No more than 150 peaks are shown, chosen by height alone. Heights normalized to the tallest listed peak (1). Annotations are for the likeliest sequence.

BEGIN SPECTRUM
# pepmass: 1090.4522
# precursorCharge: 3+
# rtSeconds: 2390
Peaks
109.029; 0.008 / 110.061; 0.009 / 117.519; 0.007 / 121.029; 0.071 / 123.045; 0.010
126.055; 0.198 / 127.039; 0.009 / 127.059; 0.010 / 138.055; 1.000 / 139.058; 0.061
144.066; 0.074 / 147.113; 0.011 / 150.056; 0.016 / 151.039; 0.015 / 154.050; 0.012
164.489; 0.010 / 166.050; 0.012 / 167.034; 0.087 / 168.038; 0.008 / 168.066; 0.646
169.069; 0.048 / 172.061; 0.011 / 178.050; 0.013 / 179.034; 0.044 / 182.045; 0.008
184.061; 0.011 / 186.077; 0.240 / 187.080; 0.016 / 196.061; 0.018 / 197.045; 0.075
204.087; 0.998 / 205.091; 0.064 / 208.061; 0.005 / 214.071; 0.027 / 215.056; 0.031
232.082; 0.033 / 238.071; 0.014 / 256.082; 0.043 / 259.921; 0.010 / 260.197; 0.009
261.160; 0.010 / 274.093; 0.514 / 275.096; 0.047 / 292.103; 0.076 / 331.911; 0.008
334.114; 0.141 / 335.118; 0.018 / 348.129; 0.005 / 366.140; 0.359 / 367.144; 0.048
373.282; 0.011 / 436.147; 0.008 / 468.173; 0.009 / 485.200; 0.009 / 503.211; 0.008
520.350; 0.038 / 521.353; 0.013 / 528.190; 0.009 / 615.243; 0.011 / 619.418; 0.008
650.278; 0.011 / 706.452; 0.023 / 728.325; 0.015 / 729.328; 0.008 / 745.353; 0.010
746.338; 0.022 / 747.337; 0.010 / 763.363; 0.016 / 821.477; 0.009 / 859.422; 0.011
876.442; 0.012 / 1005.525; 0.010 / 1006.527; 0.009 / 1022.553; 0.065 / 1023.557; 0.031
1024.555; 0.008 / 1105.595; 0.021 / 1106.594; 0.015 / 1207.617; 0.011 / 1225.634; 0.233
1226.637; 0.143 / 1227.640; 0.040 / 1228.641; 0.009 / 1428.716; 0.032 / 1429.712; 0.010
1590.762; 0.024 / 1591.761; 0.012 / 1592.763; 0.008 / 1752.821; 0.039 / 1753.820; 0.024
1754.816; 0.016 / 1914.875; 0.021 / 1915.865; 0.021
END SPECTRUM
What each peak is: 147.11: y1 +K | 373.28: y3 +LI | 520.35: y4 +F | 706.45: y6 +SV | 650.28: b6 | 763.36: b7 +L | 876.44: b8 +I | 746.34: b7-17 | 859.42: b8-17 | 138.06: ox HexNAc fragment | 144.07: ox HexNAc fragment | 168.07: ox HexNAc-2H2O | 186.08: ox HexNAc-H2O | 204.09: ox HexNAc | 274.09: ox NeuAc-H2O | 292.10: ox NeuAc | 366.14: ox HexHexNAc | 1022.55: Y0 | 1225.63: Y1 | 1428.72: Y2 | 1590.76: Y3 | 1752.82: Y4 | 1914.88: Y5 | 261.16: int. FL | 139.06: ox HexNAc fragment iso1 | 169.07: ox HexNAc-2H2O iso1 | 187.08: ox HexNAc-H2O iso1 | 205.09: ox HexNAc iso1 | 275.10: ox NeuAc-H2O iso1 | 367.14: ox HexHexNAc iso1 | 521.35: y4 iso1 | 747.34: b7-17 iso1 | 1023.56: Y0 iso1 | 1024.56: Y0 iso2 | 1226.64: Y1 iso1 | 1227.64: Y1 iso2 | 1228.64: Y1 iso3 | 1429.71: Y2 iso1 | 1591.76: Y3 iso1 | 1592.76: Y3 iso2 | 1753.82: Y4 iso1 | 1754.82: Y4 iso2 | 1915.87: Y5 iso1
Suggested sequence: SN[Glycan:HexNAc5Hex4NeuAc2]DSVFLIK with an M+1 precursor (90%)
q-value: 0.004 | Protein match: Hemopexin (HPX, F6X1I8) | Position in protein: 106-114 | Organism: Equus caballus

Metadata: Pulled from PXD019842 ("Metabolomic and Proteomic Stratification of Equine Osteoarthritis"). Organism(s): Equus caballus. Recorded for this sample: material: synovial fluid; extract: native (no depletion). Digestion protease: trypsin. Instrument = Q Exactive.